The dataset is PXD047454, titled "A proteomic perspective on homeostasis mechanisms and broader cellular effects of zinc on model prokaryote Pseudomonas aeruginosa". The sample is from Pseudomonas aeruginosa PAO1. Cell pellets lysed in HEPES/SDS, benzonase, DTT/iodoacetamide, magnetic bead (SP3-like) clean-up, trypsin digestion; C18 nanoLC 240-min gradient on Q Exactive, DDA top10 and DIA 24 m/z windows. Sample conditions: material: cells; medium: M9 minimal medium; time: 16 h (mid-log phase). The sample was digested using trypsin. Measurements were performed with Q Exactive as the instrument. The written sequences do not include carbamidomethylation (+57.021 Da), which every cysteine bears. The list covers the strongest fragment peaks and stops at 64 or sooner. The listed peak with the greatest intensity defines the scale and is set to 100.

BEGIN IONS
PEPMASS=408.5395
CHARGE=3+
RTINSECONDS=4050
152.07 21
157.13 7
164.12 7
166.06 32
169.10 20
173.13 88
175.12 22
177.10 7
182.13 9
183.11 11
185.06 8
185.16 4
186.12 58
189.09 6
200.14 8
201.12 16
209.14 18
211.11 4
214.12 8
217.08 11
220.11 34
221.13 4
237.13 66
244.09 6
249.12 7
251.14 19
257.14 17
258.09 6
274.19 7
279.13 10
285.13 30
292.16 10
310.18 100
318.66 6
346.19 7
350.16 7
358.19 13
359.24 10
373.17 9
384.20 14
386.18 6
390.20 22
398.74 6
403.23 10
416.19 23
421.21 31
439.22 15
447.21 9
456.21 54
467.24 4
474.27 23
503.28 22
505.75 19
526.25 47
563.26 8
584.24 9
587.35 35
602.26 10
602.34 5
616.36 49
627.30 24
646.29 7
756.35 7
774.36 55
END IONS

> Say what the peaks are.
186.12: a2; 211.11: y3-H2O++; 214.12: b2; 292.16: y2-H2O; 310.18: y2; 384.20: internal VHF; 386.18: internal HFT; 421.21: y3-H2O; 439.22: y3; 447.21: y7-H2O++; 456.21: y7++; 505.75: y8++; 526.25: y4; 627.30: y5; 756.35: y6-H2O; 774.36: y6

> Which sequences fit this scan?
NVVHFTSEYK
Est. probability: 99%

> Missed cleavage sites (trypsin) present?
No site was missed.

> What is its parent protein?
UDP-N-acetyl-2-amino-2-deoxy-D-glucuronate oxidase (wbpB, G3XD23), residues 203 to 212.

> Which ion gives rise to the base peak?
m/z 310.18 is y2: the last 2 residues (YK), charge 1+.

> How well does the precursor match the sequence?
Since the calculated m/z is 408.5400, the error works out to -1.3 ppm.